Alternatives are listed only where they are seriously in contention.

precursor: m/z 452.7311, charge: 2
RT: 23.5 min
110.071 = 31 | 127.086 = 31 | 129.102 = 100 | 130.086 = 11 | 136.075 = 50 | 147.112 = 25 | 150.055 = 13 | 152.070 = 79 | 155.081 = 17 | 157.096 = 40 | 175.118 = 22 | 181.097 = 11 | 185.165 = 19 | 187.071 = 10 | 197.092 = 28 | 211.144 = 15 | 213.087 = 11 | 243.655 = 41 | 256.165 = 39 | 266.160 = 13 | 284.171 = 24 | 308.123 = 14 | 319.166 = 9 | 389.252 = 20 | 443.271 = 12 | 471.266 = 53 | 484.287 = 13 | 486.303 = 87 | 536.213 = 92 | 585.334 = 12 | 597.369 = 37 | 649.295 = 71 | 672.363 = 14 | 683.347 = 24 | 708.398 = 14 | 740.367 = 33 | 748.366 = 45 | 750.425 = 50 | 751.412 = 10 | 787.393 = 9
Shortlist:
  GVVLGGCGDK (confidence 0.99)
Mods: none
Formula: C37H65N11O13S
Monoisotopic mass: 903.4484 Da
Error: -0.8 ppm
Backbone bonds with an ion: 4 of 9
Observed mass: 903.448 Da
Stretches of unproven order: G1-V2, G5-D9
Peaks accounted for: 147.11: y1 | 536.21: y6 | 649.30: y7 | 748.37: y8 | 157.10: b2 | 256.17: b3 | 130.09: y1-NH3 | 129.10: a2

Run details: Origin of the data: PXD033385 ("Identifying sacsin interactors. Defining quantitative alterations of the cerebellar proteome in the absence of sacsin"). The study covers Homo sapiens and Mus musculus. The sample: strain: C57BL/6; material: cerebellum; genotype: wild type; extract: whole tissue lysate (8 M urea); method: Orbitrap Exploris 480. Peptides were generated by digestion with trypsin. Fragmentation = HCD.